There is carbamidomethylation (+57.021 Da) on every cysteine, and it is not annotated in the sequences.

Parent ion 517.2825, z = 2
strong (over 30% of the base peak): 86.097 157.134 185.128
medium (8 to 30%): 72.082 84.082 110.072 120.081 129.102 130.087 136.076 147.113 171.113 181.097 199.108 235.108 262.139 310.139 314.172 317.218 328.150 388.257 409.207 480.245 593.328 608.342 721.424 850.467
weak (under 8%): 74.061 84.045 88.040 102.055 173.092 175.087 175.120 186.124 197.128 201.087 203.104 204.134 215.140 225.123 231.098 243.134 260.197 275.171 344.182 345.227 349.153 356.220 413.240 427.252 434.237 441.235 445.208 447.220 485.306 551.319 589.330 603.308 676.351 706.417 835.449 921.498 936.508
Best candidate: PTEIIAFDK 99%
PTMs: none | Formula: C48H76N10O15 | Calculated mass: 1032.5492 Da | Precursor error: +1.2 ppm | Matched intensity: 70% | Bonds covered: 8 of 8 | Protein match: Alkyl hydroperoxide reductase C (ahpC, P21762) | Protein's organism: Helicobacter pylori
Annotated peaks: 74.061 [immonium T], 84.045 [immonium E-H2O], 84.082 [immonium K-NH3], 86.097 [immonium L/I], 88.040 [immonium D], 102.055 [immonium E], 120.081 [immonium F], 129.102 [y1-H2O], 130.087 [y1-NH3], 147.113 [y1], 157.134 [IA-CO internal], 171.113 [a2], 181.097 [b2-H2O], 185.128 [IA internal], 199.108 [b2], 203.104 [TE-CO internal], 215.140 [EI-CO internal], 225.123 [EI-H2O internal], 231.098 [TE internal], 243.134 [EI internal], 262.139 [y2], 310.139 [b3-H2O], 328.150 [b3], 344.182 [TEI internal], 356.220 [EII internal], 409.207 [y3], 413.240 [a4], 427.252 [EIIA internal], 441.235 [b4], 447.220 [IAFD internal], 480.245 [y4], 593.328 [y5], 706.417 [y6], 835.449 [y7], 936.508 [y8]

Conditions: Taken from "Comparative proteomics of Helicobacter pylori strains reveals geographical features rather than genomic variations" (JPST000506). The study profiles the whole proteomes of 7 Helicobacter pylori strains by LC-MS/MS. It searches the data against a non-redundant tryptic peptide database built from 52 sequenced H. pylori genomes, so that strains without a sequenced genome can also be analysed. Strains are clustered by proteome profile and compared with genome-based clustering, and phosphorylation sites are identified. Sample conditions: organism: Helicobacter pylori. Digest: trypsin.